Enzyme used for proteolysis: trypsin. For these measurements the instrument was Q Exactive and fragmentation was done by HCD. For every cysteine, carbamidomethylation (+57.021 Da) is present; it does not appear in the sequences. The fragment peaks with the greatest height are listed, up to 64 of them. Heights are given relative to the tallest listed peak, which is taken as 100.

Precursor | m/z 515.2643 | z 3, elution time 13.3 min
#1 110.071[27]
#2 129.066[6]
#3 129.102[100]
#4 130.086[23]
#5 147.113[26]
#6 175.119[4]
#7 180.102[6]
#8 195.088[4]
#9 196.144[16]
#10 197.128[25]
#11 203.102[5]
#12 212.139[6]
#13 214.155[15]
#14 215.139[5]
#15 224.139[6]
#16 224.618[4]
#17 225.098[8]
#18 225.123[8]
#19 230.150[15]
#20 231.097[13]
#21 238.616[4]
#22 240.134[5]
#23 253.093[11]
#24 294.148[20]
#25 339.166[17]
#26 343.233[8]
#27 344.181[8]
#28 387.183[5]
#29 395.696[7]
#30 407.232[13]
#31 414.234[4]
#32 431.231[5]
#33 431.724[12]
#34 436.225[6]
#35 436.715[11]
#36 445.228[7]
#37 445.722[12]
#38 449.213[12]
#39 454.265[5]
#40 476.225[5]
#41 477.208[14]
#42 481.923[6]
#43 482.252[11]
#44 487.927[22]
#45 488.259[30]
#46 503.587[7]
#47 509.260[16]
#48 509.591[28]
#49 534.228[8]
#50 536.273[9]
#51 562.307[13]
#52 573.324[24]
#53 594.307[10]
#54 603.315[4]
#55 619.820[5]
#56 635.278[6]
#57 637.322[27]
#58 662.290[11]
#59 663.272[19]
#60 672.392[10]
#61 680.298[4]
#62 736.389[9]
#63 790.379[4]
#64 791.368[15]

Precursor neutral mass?
The m/z less the proton mass (1.00728), all multiplied by 3, is 1542.771 Da.

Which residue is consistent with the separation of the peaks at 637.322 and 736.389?
The residue mass of valine (V) is 99.068, which matches the gap of 99.067.

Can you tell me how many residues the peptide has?
13 residues in total.

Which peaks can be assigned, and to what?
147.11 y1 +K, 294.15 y2 +M[Oxidation], 407.23 y3 +L, 536.27 y4 +E, 637.32 y5 +T, 736.39 y6 +V, 594.31 y10^2+, 680.30 b6, 129.10 y1-18, 130.09 y1-17, 230.15 y2-64, 343.23 y3-64, 573.32 y5-64, 672.39 y6-64, 488.26 y8-18^2+, 562.31 y10-64^2+, 224.14 b2-18, 225.12 b2-17, 339.17 b3-18, 476.23 b4-18, 477.21 b4-17, 238.62 b4-18^2+, 534.23 b5-17, 662.29 b6-18, 663.27 b6-17, 790.38 b7-18, 791.37 b7-17, 395.70 b7-18^2+, 445.23 b8-18^2+, 445.72 b8-17^2+, 214.16 a2, 509.26 parent-18^3+, 509.59 parent-17^3+, 195.09 int HG, 203.10 int TE-28, 225.10 int DH-28, 231.10 int TE, 253.09 int DH, 344.18 int TEL, 414.23 int GEKV, 110.07 imm(H)

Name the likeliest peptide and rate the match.
QLDHGEKVTELM[Oxidation]K
How sure: 99%
Not ruled out: none